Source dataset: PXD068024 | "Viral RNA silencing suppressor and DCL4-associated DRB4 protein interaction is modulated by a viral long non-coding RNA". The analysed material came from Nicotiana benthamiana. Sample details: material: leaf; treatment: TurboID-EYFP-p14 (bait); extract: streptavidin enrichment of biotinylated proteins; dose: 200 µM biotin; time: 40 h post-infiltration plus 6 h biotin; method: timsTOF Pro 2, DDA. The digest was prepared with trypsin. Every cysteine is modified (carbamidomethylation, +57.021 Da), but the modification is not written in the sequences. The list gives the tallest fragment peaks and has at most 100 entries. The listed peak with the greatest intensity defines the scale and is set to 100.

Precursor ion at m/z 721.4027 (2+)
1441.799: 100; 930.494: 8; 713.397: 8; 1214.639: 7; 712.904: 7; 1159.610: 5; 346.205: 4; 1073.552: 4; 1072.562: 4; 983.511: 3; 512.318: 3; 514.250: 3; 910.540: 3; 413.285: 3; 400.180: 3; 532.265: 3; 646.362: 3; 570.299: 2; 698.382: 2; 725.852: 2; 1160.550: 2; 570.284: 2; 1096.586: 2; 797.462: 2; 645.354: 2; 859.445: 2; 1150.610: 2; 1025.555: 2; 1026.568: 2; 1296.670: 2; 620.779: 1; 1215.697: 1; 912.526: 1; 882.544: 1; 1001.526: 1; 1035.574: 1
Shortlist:
1. KVAAAAADVLDAAQK: 99%
Modified residues: none
Elemental formula: C62H108N18O21
Share of listed intensity explained: 78%
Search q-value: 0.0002
Annotated peaks:
346.205  y3
532.265  y5
645.354  y6
859.445  y8
930.494  y9
1001.526  y10
1072.562  y11
1214.639  y13
512.318  b6
698.382  b8
797.462  b9
910.540  b10
1025.555  b11
1096.586  b12
983.511  y10-H2O
1296.670  y14-NH3
1150.610  b13-NH3
882.544  a10
712.904  parent-NH3²⁺
1441.799  parent